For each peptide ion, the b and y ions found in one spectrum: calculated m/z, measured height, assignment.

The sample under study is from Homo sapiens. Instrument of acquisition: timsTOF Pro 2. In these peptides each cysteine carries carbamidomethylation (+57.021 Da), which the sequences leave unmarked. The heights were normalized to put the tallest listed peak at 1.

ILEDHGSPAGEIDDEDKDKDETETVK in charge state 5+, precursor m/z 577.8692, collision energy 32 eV
(227.1754,0.180) (b2)
(246.1812,0.200) (y2)
(411.1980,0.143) (y7 2+)
(425.2087,0.305) (b8 2+)
(460.7273,0.278) (b9 2+)
(577.3192,1.000) (y5)
(596.8064,0.240) (y10 2+)
(608.3038,0.099) (b5)
(610.3013,0.168) (b12 2+)
(654.3199,0.180) (y11 2+)
(665.3253,0.171) (b6)
(706.3618,0.206) (y6)
(718.8412,0.231) (y12 2+)
(752.3574,0.177) (b7)
(776.3547,0.338) (y13 2+)
(821.3887,0.155) (y7)
(833.8682,0.317) (y14 2+)
(849.4101,0.084) (b8)
(890.4102,0.081) (y15 2+)
(911.4105,0.065) (b17 2+)
(920.4472,0.143) (b9)
(949.4836,0.176) (y8)
(977.4687,0.180) (b10)
(983.4422,0.197) (y17 2+)
(1064.5106,0.137) (y9)
(1067.4872,0.215) (y19 2+)
(1106.5112,0.057) (b11)
(1192.6056,0.284) (y10)
(1307.6326,0.120) (y11)

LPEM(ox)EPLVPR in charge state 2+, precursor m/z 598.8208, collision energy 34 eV
(272.1717,0.584) (y2)
(340.1867,0.434) (b3)
(371.2401,0.478) (y3)
(581.3770,1.000) (y5)
(616.2647,0.496) (b5)
(710.4196,0.471) (y6)
(713.3174,0.360) (b6)
(826.4015,0.636) (b7)
(857.4550,0.246) (y7)
(986.4976,0.721) (y8)

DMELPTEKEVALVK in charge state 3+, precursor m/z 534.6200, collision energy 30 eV
(246.1812,0.326) (y2)
(247.0747,0.250) (b2)
(359.2653,0.172) (y3)
(376.1173,0.286) (b3)
(430.3024,0.153) (y4)
(508.8029,0.269) (y9 2+)
(529.3708,0.204) (y5)
(557.3293,1.000) (y10 2+)
(613.8714,0.427) (y11 2+)
(658.4134,0.130) (y6)
(678.3926,0.149) (y12 2+)
(743.9129,0.163) (y13 2+)
(786.5084,0.210) (y7)
(915.5510,0.220) (y8)
(1016.5986,0.146) (y9)
(1113.6514,0.234) (y10)

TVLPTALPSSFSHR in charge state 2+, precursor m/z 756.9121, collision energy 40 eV
(633.3104,0.651) (y5)
(696.4291,0.349) (b7)
(720.3423,0.719) (y6)
(817.3951,0.815) (y7)
(930.4792,0.370) (y8)
(1001.5163,0.226) (y9)
(1102.5640,1.000) (y10)
(1199.6167,0.699) (y11)

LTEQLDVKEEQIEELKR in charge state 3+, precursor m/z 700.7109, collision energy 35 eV
(344.1816,0.498) (b3)
(472.2402,0.911) (b4)
(522.7878,0.881) (y8 2+)
(545.3406,0.672) (y4)
(585.3243,0.443) (b5)
(651.3566,0.506) (y10 2+)
(657.3328,1.000) (b11 2+)
(674.3832,0.600) (y5)
(700.3512,0.362) (b6)
(700.8908,0.583) (y11 2+)
(787.4672,0.357) (y6)
(799.4196,0.553) (b7)
(814.9464,0.868) (y13 2+)
(878.9756,0.685) (y14 2+)
(915.5258,0.587) (y7)
(943.4969,0.443) (y15 2+)
(994.0208,0.826) (y16 2+)
(1173.6110,0.379) (y9)

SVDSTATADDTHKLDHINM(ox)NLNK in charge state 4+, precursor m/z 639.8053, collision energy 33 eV
(261.1557,0.559) (y2)
(302.1347,0.878) (b3)
(375.1842,0.204) (y6 2+)
(490.2144,0.358) (b5)
(500.2556,0.269) (y8 2+)
(557.7691,0.280) (y9 2+)
(635.3181,0.265) (y5)
(746.8881,0.638) (y12 2+)
(749.3610,0.799) (y6)
(779.3550,0.211) (b15 2+)
(862.4451,0.448) (y7)
(904.4265,0.513) (b17 2+)
(912.4389,0.427) (y15 2+)
(947.9575,0.434) (y16 2+)
(961.4479,0.509) (b18 2+)
(998.4813,1.000) (y17 2+)
(999.5040,0.294) (y8)
(1033.9999,0.488) (y18 2+)
(1084.5237,0.219) (y19 2+)

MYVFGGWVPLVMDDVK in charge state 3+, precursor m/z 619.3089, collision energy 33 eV
(295.1111,0.463) (b2)
(458.7440,1.000) (y8 2+)
(541.2479,0.438) (b4)
(607.2756,0.822) (y5)
(706.3440,0.271) (y6)
(819.4280,0.246) (y7)
(841.3702,0.587) (b7)
(916.4808,0.555) (y8)
(940.4386,0.285) (b8)

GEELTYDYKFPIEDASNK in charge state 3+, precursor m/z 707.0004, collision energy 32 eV
(316.1139,0.306) (b3)
(419.2249,0.748) (y4)
(429.1980,0.450) (b4)
(510.7535,1.000) (y9 2+)
(530.2457,0.500) (b5)
(574.8010,0.397) (y10 2+)
(623.7850,0.913) (b10 2+)
(656.3326,0.438) (y11 2+)
(663.2944,0.971) (y6)
(672.3113,0.657) (b11 2+)
(693.3090,0.351) (b6)
(713.8461,0.525) (y12 2+)
(776.3785,0.430) (y7)
(793.3747,0.550) (b13 2+)
(795.3777,0.611) (y13 2+)
(845.9016,0.731) (y14 2+)
(873.4312,0.492) (y8)
(886.4067,0.467) (b15 2+)
(902.4436,0.562) (y15 2+)
(966.9649,0.930) (y16 2+)
(1020.4996,0.517) (y9)
(1099.4943,0.318) (b9)

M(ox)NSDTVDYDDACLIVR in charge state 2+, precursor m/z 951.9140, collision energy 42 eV
(349.1176,0.531) (b3)
(387.2714,0.651) (y3)
(464.1446,0.863) (b4)
(500.3555,0.660) (y4)
(565.1923,0.336) (b5)
(660.3862,0.415) (y5)
(664.2607,0.448) (b6)
(731.4233,0.427) (y6)
(779.2876,0.502) (b7)
(846.4502,0.759) (y7)
(961.4772,1.000) (y8)
(1124.5405,0.357) (y9)
(1239.5674,0.369) (y10)
(1338.6359,0.286) (y11)
(1439.6835,0.261) (y12)
(1554.7104,0.245) (y13)

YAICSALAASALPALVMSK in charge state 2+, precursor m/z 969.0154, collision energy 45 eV
(235.1077,0.624) (b2)
(365.1853,0.664) (y3)
(464.2537,0.652) (y4)
(508.2224,0.448) (b4)
(595.2545,1.000) (b5)
(666.2916,0.304) (b6)
(745.4277,0.720) (y7)
(779.3756,0.568) (b7)
(850.4128,0.684) (b8)
(858.5117,0.436) (y8)
(921.4499,0.412) (b9)
(929.5488,0.308) (y9)
(1008.4819,0.156) (b10)
(1016.5809,0.984) (y10)
(1079.5190,0.332) (b11)
(1087.6180,0.556) (y11)
(1158.6552,0.268) (y12)
(1192.6030,0.376) (b12)
(1289.6559,0.244) (b13)
(1342.7762,0.360) (y14)

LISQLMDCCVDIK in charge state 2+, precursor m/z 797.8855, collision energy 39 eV
(227.1754,0.636) (b2)
(375.2238,0.519) (y3)
(442.2660,0.500) (b4)
(474.2922,0.504) (y4)
(555.3501,0.261) (b5)
(634.3229,0.580) (y5)
(686.3906,0.280) (b6)
(794.3535,0.402) (y6)
(801.4175,0.140) (b7)
(909.3805,1.000) (y7)
(961.4482,0.216) (b8)
(1040.4209,0.265) (y8)
(1153.5050,0.409) (y9)
(1281.5636,0.432) (y10)
(1368.5956,0.386) (y11)
(1448.6582,0.261) (b12)

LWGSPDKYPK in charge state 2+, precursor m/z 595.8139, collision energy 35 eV
(244.1656,0.521) (y2)
(300.1707,0.747) (b2)
(357.1921,0.417) (b3)
(407.2289,0.636) (y3)
(535.3239,0.589) (y4)
(650.3508,0.188) (y5)
(656.3038,0.179) (b6)
(747.4036,0.704) (y6)
(834.4356,0.481) (y7)
(891.4570,1.000) (y8)
(947.4622,0.380) (b8)
(1077.5364,0.228) (y9)

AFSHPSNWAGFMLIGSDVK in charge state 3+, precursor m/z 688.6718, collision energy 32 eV
(246.1812,0.478) (y2)
(443.2037,0.719) (b4)
(505.2617,0.896) (y5)
(505.2730,0.857) (y9 2+)
(528.2383,0.985) (b10 2+)
(618.3457,0.739) (y6)
(731.4298,1.000) (y7)
(741.3315,0.862) (b7)
(862.4703,0.483) (y8)
(927.4108,0.458) (b8)
(1009.5387,0.365) (y9)
(1055.4694,0.369) (b10)
(1066.5602,0.537) (y10)
(1202.5377,0.621) (b11)